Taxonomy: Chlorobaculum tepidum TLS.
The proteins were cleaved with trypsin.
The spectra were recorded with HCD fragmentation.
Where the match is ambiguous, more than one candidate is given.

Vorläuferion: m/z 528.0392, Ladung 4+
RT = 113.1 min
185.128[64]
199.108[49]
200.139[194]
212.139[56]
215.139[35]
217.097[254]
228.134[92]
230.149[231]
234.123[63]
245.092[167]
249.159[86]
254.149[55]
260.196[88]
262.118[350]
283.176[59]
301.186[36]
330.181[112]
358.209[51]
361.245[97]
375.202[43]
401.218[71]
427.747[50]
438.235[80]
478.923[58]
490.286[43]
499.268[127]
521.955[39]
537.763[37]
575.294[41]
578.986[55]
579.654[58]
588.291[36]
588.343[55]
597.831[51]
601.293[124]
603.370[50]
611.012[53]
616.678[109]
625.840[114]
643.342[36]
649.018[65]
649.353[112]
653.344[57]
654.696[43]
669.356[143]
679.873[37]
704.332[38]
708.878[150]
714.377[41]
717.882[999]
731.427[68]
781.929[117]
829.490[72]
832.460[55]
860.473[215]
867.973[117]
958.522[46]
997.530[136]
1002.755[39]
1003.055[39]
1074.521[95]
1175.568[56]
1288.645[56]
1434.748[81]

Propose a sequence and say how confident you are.
FNLATKPSGPVHEQLETLK, firm

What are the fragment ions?
internal LA = 185.13, internal NL-CO = 200.14, internal TK-H2O = 212.14, internal TL = 215.14, internal NL = 228.13, internal TK = 230.15, a2 = 234.12, b2-NH3 = 245.09, internal GPV = 254.15, y2 = 260.20, b2 = 262.12, internal ATK-H2O = 283.18, internal ATK = 301.19, y3 = 361.25, b3 = 375.20, internal PSGPV = 438.24, y13+++ = 478.92, y4 = 490.29, y8++ = 499.27, internal PSGPVH = 575.29, y16+++ = 578.99, y5 = 603.37, y17+++ = 616.68, y11++ = 625.84, y18+++ = 654.70, y12++ = 669.36, y13-H2O++ = 708.88, y13++ = 717.88, y6 = 731.43, y14++ = 781.93, y15++ = 832.46, y7 = 860.47, y16++ = 867.97, y8 = 997.53, y13 = 1434.75

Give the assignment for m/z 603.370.
mz=603.370; ion=y5; description=the last 5 residues (LETLK), charge 1+